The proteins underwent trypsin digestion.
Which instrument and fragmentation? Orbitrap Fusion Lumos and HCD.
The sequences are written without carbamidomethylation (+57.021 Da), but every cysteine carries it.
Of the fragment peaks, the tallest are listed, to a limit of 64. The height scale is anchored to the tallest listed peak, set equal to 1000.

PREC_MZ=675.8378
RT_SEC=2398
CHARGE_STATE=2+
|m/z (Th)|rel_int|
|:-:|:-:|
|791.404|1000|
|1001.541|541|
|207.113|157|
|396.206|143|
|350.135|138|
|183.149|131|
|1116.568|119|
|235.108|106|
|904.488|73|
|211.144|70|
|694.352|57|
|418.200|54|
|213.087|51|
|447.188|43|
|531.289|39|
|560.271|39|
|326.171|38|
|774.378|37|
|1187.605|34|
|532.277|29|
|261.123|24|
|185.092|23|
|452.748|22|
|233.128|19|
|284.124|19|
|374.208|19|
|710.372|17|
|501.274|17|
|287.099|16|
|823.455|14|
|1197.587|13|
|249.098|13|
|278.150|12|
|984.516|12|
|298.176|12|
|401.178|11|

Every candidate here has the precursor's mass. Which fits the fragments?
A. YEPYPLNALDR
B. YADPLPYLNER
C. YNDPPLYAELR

Final answer: B, YADPLPYLNER.

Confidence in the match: very high
Fragment matches: y3 +NER 418.200, y4 +L 531.289, y5 +Y 694.352, y6 +P 791.404, y6 2+ 396.206, y7 +L 904.488, y7 2+ 452.748, y8 +P 1001.541, y8 2+ 501.274, y9 +D 1116.568, y10 +A 1187.605, b2 +YA 235.108, b3 +D 350.135, b4 +P 447.188, b5 +L 560.271, y3-NH3 401.178, y6-NH3 774.378, y8-NH3 984.516, a2 207.113, a5 532.277, int PL-CO 183.149, int DP-CO 185.092, int PL 211.144, int DP 213.087, int PY-CO 233.128, int PY 261.123, int ADP 284.124, int DPL 326.171, int LPY 374.208